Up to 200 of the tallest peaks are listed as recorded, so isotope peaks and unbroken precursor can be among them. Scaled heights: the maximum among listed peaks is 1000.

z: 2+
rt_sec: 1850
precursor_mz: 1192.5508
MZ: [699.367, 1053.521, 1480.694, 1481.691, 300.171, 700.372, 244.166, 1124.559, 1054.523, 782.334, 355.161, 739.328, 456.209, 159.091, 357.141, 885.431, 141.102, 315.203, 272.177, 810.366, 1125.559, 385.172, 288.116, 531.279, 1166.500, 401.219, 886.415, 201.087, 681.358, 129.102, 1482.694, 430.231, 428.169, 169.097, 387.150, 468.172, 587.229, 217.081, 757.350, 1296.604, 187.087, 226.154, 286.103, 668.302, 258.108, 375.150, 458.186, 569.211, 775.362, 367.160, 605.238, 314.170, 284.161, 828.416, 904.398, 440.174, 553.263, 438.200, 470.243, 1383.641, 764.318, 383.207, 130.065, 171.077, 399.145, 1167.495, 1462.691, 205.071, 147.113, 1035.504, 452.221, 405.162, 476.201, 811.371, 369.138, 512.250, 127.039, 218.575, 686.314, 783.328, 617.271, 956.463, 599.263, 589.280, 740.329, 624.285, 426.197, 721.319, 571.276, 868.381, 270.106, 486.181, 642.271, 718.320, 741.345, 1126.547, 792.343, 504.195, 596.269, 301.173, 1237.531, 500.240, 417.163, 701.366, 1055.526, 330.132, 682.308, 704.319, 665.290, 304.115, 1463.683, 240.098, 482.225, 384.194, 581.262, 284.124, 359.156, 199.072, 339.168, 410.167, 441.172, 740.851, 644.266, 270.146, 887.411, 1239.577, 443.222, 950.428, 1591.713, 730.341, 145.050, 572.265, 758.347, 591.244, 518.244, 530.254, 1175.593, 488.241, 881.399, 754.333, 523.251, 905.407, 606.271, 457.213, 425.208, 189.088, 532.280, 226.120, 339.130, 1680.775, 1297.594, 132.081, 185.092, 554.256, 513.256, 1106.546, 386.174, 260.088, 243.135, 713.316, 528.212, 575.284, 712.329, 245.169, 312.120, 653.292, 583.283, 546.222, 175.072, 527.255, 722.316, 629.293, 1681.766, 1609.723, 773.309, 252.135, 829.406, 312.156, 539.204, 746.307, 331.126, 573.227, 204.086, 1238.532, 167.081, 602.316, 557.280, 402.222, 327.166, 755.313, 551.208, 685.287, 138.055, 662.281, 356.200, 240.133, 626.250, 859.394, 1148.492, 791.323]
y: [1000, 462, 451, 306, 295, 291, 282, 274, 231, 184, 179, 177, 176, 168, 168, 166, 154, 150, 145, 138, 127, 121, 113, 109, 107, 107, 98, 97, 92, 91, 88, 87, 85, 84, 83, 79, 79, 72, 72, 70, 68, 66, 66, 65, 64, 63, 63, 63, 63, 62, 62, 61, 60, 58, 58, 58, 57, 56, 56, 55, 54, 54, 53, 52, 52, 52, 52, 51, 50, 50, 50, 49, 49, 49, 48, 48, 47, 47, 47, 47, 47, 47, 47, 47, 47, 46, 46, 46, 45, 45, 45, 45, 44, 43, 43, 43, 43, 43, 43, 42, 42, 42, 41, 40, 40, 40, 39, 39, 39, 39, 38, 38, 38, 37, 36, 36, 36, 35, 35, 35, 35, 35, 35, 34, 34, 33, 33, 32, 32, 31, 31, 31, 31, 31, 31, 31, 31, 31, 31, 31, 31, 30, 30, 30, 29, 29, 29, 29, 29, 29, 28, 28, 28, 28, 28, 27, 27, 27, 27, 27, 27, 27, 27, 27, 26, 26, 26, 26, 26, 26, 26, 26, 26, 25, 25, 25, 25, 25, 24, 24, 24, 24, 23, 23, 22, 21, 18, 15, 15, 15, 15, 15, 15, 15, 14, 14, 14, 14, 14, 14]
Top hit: LWTSSEAEPSGDAPAGEPATDAPK
Posterior probability: 99%
Other candidates: none close
Cleavages seen: 21 of 23 | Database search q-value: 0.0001 | From protein: 14-3-3 protein (AA0117_g9340, A0A177D869) | Position in protein: 229-252 | Observed mass: 2383.087 Da
Annotation:
- 129.10: y1-H2O
- 141.10: int AP-CO
- 147.11: y1
- 159.09: Imm-W
- 167.08: int PS-H2O
- 169.10: int AP
- 171.08: int TS-H2O
- 175.07: int SS
- 185.09: int PS
- 189.09: int TS
- 199.07: int SE-H2O
- 201.09: int EA
- 217.08: int SE
- 226.12: int PAG
- 226.15: y2-H2O
- 240.10: int AGE-H2O
- 240.13: int APA
- 244.17: y2
- 245.17: y2 isotope
- 252.14: int PAT-H2O
- 258.11: int AGE
- 260.09: int SGD
- 270.11: int SEA-H2O
- 270.15: int PAT
- 272.18: a2
- 284.12: int DAP
- 286.10: int SSE-H2O
- 288.12: int SEA
- 300.17: b2
- 301.17: b2 isotope
- 304.12: int SSE
- 312.12: int EAE-H2O
- 315.20: y3
- 330.13: int EAE
- 331.13: int SGDA
- 355.16: int DAPA
- 357.14: int PSGD
- 359.16: int ATDA
- 375.15: int SSEA
- 383.21: b3-H2O
- 385.17: int AEPS
- 386.17: int AEPS isotope
- 401.22: b3
- 402.22: b3 isotope
- 405.16: int TSSE
- 417.16: int SEAE
- 430.23: y4
- 456.21: int PATDA
- 457.21: int PATDA isotope
- 470.24: b4-H2O
- 523.25: int PAGEPA
- 531.28: y5
- 532.28: y5 isotope
- 553.26: int PATDAP
- 575.28: b5
- 602.32: y6
- 681.36: y7-H2O
- 686.31: b6-H2O
- 699.37: y7
- 700.37: y7 isotope
- 704.32: b6
- 740.85: y16++
- 757.35: b7-H2O
- 758.35: b7-H2O isotope
- 775.36: b7
- 828.42: y8
- 885.43: y9
- 904.40: b8
- 905.41: b8 isotope
- 956.46: y10
- 1035.50: y11-H2O
- 1053.52: y11
- 1054.52: y11 isotope
- 1055.53: y11 2nd isotope
- 1106.55: y12-H2O
- 1124.56: y12
- 1125.56: y12 isotope
- 1239.58: y13
- 1296.60: y14
- 1383.64: y15
- 1462.69: y16-H2O
- 1463.68: y16-H2O isotope
- 1480.69: y16
- 1481.69: y16 isotope
- 1482.69: y16 2nd isotope
- 1591.71: y17-H2O
- 1609.72: y17
- 1680.78: y18
- 1681.77: y18 isotope

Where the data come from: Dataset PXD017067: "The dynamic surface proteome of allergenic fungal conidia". The sample: organism: Alternaria alternata; material: resting conidia. Digestion protease: trypsin. MS/MS acquired on Q Exactive.